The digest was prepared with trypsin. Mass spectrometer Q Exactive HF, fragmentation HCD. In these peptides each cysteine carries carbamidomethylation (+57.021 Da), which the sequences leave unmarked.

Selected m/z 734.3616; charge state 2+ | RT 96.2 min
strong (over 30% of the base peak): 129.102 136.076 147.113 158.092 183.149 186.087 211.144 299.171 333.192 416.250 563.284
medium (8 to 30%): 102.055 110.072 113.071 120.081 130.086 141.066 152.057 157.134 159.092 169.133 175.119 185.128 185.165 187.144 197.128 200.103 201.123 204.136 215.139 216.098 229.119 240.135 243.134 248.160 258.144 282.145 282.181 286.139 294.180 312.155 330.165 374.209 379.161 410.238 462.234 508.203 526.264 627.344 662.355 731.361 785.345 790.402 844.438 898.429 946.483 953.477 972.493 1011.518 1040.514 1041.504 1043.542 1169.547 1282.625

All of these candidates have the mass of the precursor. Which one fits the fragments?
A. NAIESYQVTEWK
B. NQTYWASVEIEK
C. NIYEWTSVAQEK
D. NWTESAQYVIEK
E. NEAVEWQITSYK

A (NAIESYQVTEWK). Ion matches (b and y): 12 for A, 1 for B, 1 for C, 1 for D and 1 for E.

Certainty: 0.99
Annotated peaks:
- b2, 186.087
- a2, 158.092
- b3, 299.171
- y1, 147.113
- y2, 333.192
- immonium Y, 136.076
- y4, 563.284
- y1-H2O, 129.102
- y9, 1169.547
- int IE-CO, 215.139
- y8, 1040.514
- y1-NH3, 130.086
- int AI-CO, 157.134
- immonium W, 159.092
- int VT, 201.123
- y5, 662.355
- int SYQ, 379.161
- int IE, 243.134
- int AI, 185.128
- y6, 790.402
- b3-NH3, 282.145
- y3, 462.234
- immonium E, 102.055
- int IES, 330.165
- int IES-H2O, 312.155
- y7, 953.477
- y10, 1282.625
- int ESYQ, 508.203